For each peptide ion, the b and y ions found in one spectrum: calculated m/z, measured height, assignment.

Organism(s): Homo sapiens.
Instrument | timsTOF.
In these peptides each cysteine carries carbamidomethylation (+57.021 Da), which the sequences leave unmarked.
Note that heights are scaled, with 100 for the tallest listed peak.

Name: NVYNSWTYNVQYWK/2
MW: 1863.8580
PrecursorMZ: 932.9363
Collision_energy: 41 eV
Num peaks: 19
214.1186 19 b2
333.1921 77 y2
377.1819 32 b3
491.2249 45 b4
496.2554 100 y3
578.2569 44 b5
624.3140 52 y4
723.3824 23 y5
764.3362 42 b6
837.4254 52 y6
865.3839 33 b7
1000.4887 24 y7
1028.4473 27 b8
1101.5364 39 y8
1241.5586 37 b10
1287.6157 29 y9
1374.6477 20 y10
1488.6907 66 y11
1532.6804 37 b12

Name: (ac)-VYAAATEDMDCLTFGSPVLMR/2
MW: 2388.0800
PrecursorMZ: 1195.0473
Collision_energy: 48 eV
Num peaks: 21
306.1594 25 y2
376.1867 43 b3
419.2435 30 y3
447.2238 31 b4
518.2609 37 b5
615.3647 43 y5
619.3086 100 b6
702.3967 40 y6
748.3512 46 b7
759.4182 46 y7
863.3781 32 b8
906.4866 40 y8
994.4186 23 b9
1007.5342 33 y9
1109.4456 57 b10
1269.4762 31 b11
1280.6489 21 y11
1382.5603 22 b12
1395.6759 51 y12
1483.6079 35 b13
1630.6764 29 b14

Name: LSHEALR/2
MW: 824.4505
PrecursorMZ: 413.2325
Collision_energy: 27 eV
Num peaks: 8
288.2030 12 y2
338.1823 17 b3
359.2401 28 y3
467.2249 8 b4
488.2827 100 y4
538.2620 14 b5
625.3416 29 y5
712.3737 48 y6

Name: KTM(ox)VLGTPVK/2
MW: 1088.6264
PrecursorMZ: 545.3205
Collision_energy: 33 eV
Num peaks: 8
230.1499 100 b2
444.2816 69 y4
713.4556 93 y7
747.4069 53 b7
844.4597 69 b8
860.4910 87 y8
943.5281 45 b9
961.5387 92 y9

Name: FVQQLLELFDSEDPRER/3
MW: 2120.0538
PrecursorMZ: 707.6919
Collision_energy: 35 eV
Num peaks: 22
247.1441 25 b2
279.1613 47 y4^2+
375.2027 39 b3
444.7121 79 y7^2+
502.2256 22 y8^2+
503.2613 49 b4
557.3154 67 y4
575.7598 24 y9^2+
616.3453 15 b5
632.3018 36 y10^2+
672.3423 18 y5
696.8231 99 y11^2+
729.4294 22 b6
753.3652 100 y12^2+
801.3849 38 y6
809.9072 76 y13^2+
858.4720 25 b7
873.9365 68 y14^2+
888.4170 23 y7
937.9658 35 y15^2+
971.5560 18 b8
987.5000 24 y16^2+

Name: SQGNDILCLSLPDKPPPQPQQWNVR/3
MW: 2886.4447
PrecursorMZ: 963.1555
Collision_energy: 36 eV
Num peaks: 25
216.0979 26 b2
387.1623 78 b4
464.2434 80 y7^2+
502.1892 43 b5
574.3096 91 y4
615.2733 100 b6
673.8518 86 y11^2+
728.3574 38 b7
819.9114 74 b15^2+
843.9391 65 y14^2+
888.3880 21 b8
900.4812 26 y15^2+
927.4796 22 y7
943.9972 59 y16^2+
980.9935 27 b18^2+
1001.4720 38 b9
1080.5546 43 y18^2+
1088.5040 57 b10
1137.0966 82 y19^2+
1152.5908 98 y9
1193.6387 52 y20^2+
1201.5881 66 b11
1251.1521 55 y21^2+
1308.1736 58 y22^2+
1336.6843 31 y23^2+